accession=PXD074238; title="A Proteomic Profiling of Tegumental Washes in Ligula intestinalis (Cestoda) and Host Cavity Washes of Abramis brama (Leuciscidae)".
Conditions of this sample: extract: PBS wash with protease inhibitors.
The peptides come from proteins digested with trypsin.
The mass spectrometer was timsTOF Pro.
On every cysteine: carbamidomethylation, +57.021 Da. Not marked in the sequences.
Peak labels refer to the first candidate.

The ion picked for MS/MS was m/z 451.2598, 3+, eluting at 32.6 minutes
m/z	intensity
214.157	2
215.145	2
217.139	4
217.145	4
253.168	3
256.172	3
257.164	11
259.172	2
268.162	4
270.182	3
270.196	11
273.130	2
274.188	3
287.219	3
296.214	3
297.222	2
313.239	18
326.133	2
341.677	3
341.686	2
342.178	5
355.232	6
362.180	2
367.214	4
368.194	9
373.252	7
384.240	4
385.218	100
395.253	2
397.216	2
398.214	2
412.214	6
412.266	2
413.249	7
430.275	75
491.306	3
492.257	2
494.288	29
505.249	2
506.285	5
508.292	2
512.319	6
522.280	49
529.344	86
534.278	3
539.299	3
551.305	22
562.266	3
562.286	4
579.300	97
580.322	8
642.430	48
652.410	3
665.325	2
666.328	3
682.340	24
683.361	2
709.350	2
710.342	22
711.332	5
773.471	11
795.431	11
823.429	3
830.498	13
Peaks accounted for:
- 385.218: b3
- 579.300: b5
- 529.344: y5
- 430.275: y4
- 522.280: b4
- 642.430: y6
- 494.288: a4
- 551.305: a5
- 710.342: b6
- 830.498: y8
- 773.471: y7
- 257.164: y2-NH3
- 270.196: b2
- 795.431: a7
- 368.194: b3-NH3
- 580.322: b11-H2O^2+
- 373.252: y3
- 413.249: y4-NH3
- 355.232: internal-VGVV
- 412.214: b7^2+
- 512.319: y5-NH3
- 367.214: b3-H2O
- 253.168: b2-NH3
- 823.429: b7
- 562.266: b5-NH3
- 274.188: y2
- 270.182: internal-IVG
- 505.249: b4-NH3
- 412.266: y4-H2O
Best match: RLDHGMIVGVVR (near certain)
Mods: none; Theoretical neutral mass: 1350.7554 Da; Explained intensity: 83%; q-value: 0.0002; Measured neutral mass: 1350.758 Da; Residues whose order the peaks leave open: R1-L2, V11-R12